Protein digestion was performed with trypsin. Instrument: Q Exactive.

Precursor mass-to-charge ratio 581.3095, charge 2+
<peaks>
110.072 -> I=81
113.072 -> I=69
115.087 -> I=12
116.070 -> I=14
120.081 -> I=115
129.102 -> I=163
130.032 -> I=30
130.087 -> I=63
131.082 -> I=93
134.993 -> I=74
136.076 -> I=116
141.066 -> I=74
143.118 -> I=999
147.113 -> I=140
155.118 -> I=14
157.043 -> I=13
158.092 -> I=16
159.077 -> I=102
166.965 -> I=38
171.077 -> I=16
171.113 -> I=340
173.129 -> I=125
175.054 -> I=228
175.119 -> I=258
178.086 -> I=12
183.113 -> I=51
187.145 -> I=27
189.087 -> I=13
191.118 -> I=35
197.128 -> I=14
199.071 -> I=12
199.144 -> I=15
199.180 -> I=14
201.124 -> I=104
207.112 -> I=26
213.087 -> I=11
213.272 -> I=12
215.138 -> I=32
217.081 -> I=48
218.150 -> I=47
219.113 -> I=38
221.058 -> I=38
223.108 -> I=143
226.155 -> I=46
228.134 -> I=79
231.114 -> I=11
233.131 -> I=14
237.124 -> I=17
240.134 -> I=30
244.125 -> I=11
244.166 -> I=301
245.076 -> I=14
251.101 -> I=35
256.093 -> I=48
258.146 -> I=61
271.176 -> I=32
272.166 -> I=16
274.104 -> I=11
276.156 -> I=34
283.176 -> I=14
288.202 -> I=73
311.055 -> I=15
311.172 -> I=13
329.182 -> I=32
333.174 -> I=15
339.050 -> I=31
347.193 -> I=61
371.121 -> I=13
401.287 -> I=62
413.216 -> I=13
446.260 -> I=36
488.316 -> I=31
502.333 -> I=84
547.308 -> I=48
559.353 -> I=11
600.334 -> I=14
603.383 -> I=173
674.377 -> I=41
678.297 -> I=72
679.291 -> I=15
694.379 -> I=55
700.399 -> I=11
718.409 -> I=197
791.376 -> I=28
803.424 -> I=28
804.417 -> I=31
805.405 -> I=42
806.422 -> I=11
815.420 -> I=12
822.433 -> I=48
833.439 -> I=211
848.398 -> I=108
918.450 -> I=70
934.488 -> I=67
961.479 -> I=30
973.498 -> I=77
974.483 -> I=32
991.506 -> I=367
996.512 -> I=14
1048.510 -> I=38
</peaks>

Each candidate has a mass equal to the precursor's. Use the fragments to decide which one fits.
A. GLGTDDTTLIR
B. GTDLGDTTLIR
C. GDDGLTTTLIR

Choose A, GLGTDDTTLIR. Matches among the b and y ions: 12 for A, 8 for B and 5 for C.

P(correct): 99%
Peak identities: 175.119 y(1), 288.202 y(2), 401.287 y(3), 502.333 y(4), 603.383 y(5), 718.409 y(6), 833.439 y(7), 934.488 y(8), 991.506 y(9), 171.113 b(2), 228.134 b(3), 329.182 b(4), 158.092 y(1)-NH3, 271.176 y(2)-NH3, 700.399 y(6)-H2O, 815.420 y(7)-H2O, 973.498 y(9)-H2O, 974.483 y(9)-NH3, 311.172 b(4)-H2O, 143.118 a(2), 131.082 internal GT-CO, 141.066 internal GT-H2O, 159.077 internal GT, 187.145 internal TL-CO, 189.087 internal TD-CO, 197.128 internal TL-H2O, 199.071 internal TD-H2O, 215.138 internal TL, 217.081 internal TD, 256.093 internal GTD-H2O, 274.104 internal GTD